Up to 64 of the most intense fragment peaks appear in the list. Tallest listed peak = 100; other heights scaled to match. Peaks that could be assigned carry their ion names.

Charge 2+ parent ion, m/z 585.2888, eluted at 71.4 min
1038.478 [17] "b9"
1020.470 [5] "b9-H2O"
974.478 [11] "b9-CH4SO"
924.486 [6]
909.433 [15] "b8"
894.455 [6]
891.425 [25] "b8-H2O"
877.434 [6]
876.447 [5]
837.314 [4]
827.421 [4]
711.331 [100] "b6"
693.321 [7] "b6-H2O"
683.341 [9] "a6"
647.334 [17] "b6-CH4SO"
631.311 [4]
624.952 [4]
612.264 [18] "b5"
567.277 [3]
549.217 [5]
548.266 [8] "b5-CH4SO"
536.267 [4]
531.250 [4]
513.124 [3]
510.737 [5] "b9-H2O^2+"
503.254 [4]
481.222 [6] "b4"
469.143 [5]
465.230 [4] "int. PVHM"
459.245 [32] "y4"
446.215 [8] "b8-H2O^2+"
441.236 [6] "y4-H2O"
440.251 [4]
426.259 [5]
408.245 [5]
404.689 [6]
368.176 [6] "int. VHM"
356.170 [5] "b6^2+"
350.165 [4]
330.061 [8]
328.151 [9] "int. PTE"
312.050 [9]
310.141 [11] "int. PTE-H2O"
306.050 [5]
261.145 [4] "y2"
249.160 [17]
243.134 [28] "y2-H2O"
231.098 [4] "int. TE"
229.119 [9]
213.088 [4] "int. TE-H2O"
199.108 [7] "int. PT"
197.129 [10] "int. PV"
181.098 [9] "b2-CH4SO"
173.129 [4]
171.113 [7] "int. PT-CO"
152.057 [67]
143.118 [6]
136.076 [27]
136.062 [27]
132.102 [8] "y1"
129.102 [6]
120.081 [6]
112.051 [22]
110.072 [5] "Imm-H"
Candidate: M[Oxidation]PVHMVPTEL
Est. probability: 60%
Lower-ranked matches: MPVHM[Oxidation]VPTEL - 35%
The peaks do not settle the modification site.
Precursor neutral mass: 1168.563 Da

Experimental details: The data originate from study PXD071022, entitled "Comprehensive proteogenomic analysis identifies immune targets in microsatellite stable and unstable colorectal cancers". The origin of the sample is Homo sapiens. The sample: material: primary tumor tissue (rectum); clinical group: rectum adenocarcinoma; extract: HLA class I peptides (W6/32 immunoprecipitation). No protease digestion was performed before the peptides were measured. Measurements were performed with Orbitrap Ascend as the instrument.